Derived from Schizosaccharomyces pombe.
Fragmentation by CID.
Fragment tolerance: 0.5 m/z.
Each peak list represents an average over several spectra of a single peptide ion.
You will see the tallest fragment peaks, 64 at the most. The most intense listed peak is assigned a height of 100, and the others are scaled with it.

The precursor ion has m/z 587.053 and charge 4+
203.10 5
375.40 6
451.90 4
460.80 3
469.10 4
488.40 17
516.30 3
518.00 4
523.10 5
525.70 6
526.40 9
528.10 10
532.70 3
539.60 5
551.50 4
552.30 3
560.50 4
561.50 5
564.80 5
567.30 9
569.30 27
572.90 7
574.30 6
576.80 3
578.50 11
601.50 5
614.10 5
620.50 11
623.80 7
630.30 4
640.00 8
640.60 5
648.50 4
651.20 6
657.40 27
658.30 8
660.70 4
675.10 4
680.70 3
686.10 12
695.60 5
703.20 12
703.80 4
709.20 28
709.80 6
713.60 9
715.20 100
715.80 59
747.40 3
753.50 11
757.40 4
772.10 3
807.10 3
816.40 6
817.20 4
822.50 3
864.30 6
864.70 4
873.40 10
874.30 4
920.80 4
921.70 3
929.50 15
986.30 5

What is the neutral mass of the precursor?
Subtract 1.00728 from the m/z and multiply the result by 4: 2344.183 Da.

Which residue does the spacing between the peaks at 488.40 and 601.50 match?
Taking the difference yields 113.10, in agreement with leucine or isoleucine (L/I), residue mass 113.08.

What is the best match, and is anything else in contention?
1. SDSSTSHFAFDLAHQLLLLSR, 0.99

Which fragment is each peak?
ion	m/z
y4	488.40
y5 +L	601.50
y11++	640.00
y12++ +F	713.60
y14++ +FA	822.50
y17+++ +TSH	657.40
y18+++ +S	686.10
y19+++ +S	715.20
y20+++ +D	753.50
b2 +SD	203.10
b15++	816.40
b17++ +LL	929.50
y19-H2O+++	709.20